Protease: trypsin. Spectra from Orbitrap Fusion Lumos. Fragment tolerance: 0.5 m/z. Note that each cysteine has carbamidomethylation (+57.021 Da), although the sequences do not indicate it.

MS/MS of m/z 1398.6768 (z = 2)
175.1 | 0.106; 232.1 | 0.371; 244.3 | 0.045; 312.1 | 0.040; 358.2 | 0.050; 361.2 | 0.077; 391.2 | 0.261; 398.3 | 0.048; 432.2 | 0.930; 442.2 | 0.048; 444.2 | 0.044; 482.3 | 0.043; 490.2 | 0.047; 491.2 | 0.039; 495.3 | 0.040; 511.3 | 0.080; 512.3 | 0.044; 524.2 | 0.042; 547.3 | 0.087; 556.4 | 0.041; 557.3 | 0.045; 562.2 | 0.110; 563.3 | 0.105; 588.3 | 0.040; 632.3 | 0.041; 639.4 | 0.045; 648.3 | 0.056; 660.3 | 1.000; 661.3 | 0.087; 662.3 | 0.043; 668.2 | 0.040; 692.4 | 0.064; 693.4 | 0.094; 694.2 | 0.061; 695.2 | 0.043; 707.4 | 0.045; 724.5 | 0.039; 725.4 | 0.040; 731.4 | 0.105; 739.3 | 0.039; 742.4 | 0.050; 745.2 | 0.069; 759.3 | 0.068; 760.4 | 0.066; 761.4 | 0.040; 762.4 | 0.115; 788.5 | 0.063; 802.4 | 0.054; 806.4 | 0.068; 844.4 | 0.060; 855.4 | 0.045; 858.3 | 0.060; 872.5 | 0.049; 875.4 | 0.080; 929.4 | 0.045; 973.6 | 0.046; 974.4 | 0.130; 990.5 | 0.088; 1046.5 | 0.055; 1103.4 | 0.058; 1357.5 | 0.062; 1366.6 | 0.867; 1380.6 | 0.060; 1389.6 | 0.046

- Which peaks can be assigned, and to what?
  175.1 [y1] | 232.1 [y2] | 361.2 [y3] | 391.2 [b3] | 432.2 [y4] | 547.3 [y5] | 632.3 [a6] | 648.3 [y6] | 660.3 [b6] | 661.3 [b6 M+1] | 731.4 [a7] | 742.4 [b7-17] | 759.3 [b7] | 762.4 [y7] | 788.5 [y15(2+)] | 844.4 [a8] | 855.4 [b8-17] | 858.3 [y8-17] | 872.5 [b8] | 875.4 [y8] | 973.6 [b9] | 974.4 [y9] | 1046.5 [a10]

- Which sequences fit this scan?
  - AYRPGDVLTTM[Oxidation]SGQTVEVLNTDAEGR (0.99)